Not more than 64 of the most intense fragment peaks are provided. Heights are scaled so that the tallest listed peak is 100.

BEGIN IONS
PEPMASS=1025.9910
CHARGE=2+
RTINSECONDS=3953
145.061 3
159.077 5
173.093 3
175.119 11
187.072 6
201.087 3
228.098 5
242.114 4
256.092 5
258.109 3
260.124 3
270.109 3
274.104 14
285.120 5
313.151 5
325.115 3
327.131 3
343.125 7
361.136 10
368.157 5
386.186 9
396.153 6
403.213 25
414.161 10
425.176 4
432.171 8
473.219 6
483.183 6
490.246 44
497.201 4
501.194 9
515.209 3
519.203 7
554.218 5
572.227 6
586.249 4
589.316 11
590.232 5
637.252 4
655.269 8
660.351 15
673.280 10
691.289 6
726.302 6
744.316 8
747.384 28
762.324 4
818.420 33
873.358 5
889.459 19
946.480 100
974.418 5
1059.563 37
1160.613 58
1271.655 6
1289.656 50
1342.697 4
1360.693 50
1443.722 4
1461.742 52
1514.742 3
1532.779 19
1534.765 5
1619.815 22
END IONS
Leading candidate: ASSGESATAETLGAASAVSPMR
Estimated confidence: firm, 99%
Runners-up: -
Calculated monoisotopic mass: 2049.9637 Da
Cleavages seen: 17 of 21
From protein: Acetyl-coA carboxylase (BN1205_071180, V4YZX5)
Location: 1849-1870
Taxon: Toxoplasma gondii
Stretches of unproven order: A1-S2, S3-E5, P20-M21
Ion assignments:
145.06: internal SG
159.08: b2+
173.09: internal AT
175.12: y1+
187.07: internal GE
201.09: internal AE
228.10: b3-H2O+
242.11: internal SAT-H2O
256.09: internal SGE-H2O
260.12: internal SAT
274.10: internal SGE
285.12: b4-H2O+
361.14: internal SSGE
386.19: y3-NH3+
403.21: y3+
414.16: b5-H2O+
432.17: b5+
473.22: y4-NH3+
490.25: y4+
501.19: b6-H2O+
519.20: b6+
572.23: b7-H2O+
589.32: y5+
660.35: y6+
673.28: b8-H2O+
691.29: b8+
744.32: b9-H2O+
747.38: y7+
762.32: b9+
818.42: y8+
873.36: b10-H2O+
889.46: y9+
946.48: y10+
1059.56: y11+
1160.61: y12+
1271.66: y13-H2O+
1289.66: y13+
1360.69: y14+
1443.72: y15-H2O+
1461.74: y15+
1532.78: y16+
1619.82: y17+

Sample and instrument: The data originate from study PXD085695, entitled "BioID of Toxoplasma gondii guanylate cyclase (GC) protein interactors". This one is from Toxoplasma gondii RH. Sample conditions: strain: RH; material: tachyzoites (purified from human foreskin fibroblasts); treatment: biotin 160 µM; time: 18 h; medium: D10 medium on human foreskin fibroblasts; extract: streptavidin pull-down of biotinylated proteins, on-bead trypsin digest. Proteolysis was carried out with trypsin. These spectra were measured on Q Exactive.